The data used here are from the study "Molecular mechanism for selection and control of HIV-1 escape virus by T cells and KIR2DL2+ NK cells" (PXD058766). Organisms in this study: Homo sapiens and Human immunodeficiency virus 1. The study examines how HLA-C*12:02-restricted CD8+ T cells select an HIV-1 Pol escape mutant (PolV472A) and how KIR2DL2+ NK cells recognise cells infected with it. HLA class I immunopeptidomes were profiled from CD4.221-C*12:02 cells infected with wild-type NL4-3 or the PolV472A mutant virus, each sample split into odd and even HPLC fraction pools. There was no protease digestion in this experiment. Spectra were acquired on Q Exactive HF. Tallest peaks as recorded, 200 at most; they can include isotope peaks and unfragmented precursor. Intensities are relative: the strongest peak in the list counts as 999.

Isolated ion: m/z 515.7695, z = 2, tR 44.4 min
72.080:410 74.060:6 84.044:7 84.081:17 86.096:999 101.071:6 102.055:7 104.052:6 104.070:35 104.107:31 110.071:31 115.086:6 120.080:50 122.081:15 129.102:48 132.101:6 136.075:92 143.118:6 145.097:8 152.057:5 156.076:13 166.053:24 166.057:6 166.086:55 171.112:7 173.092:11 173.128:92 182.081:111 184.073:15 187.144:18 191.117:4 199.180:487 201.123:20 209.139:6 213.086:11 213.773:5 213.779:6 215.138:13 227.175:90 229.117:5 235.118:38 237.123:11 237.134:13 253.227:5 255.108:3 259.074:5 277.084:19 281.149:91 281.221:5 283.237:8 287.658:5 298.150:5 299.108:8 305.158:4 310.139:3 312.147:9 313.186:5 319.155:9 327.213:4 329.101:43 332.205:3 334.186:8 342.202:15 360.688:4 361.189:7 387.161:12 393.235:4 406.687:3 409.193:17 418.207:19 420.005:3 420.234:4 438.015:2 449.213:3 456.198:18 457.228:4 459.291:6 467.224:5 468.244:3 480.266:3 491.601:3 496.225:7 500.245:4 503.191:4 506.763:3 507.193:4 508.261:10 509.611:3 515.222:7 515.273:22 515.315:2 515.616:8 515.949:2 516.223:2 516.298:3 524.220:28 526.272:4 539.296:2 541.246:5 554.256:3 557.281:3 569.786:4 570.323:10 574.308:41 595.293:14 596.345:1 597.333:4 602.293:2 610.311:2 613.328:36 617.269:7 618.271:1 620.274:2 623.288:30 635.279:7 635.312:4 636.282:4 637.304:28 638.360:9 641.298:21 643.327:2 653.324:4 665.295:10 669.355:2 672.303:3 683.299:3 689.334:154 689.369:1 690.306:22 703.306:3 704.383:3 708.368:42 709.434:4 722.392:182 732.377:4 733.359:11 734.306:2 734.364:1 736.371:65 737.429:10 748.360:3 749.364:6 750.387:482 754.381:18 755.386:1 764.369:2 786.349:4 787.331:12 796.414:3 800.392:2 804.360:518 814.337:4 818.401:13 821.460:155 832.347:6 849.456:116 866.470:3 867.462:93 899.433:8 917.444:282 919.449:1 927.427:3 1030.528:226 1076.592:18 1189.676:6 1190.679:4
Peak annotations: 182.081 [y1 +Y], 281.149 [y2 +V], 418.207 [y3 +H], 574.308 [y4 +R], 287.658 [y4^2+], 689.334 [y5 +D], 804.360 [y6 +D], 917.444 [y7 +I], 227.175 [b2 +II], 342.202 [b3 +D], 457.228 [b4 +D], 613.328 [b5 +R], 750.387 [b6 +H], 849.456 [b7 +V], 557.281 [y4-17], 672.303 [y5-17], 786.349 [y6-18], 787.331 [y6-17], 899.433 [y7-18], 732.377 [b6-18], 733.359 [b6-17], 199.180 [a2], 722.392 [a6], 821.460 [a7], 506.763 [precursor-18^2+], 1030.528 [precursor], 201.123 [int(ID-28)], 209.139 [int(HV-28)], 229.117 [int(ID)], 237.134 [int(HV)], 387.161 [int(DDR)], 393.235 [int(RHV)], 409.193 [int(DRH)], 500.245 [int(IDDR)], 508.261 [int(DRHV)], 524.220 [int(DDRH)], 72.080 [imm V], 86.096 [imm L/I], 110.071 [imm H], 136.075 [imm Y], 734.364 [b6-17 iso1]
Proposed sequence: IIDDRHVY
Confidence in the match: firm
Not ruled out: -
Modifications: none | Chemical formula: C46H71N13O14 | Precursor mass error: +0.1 ppm | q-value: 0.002 | Source protein: Polyphosphoinositide phosphatase (FIG4, Q92562) | Protein positions: 51-58 | Residues whose order the peaks leave open: none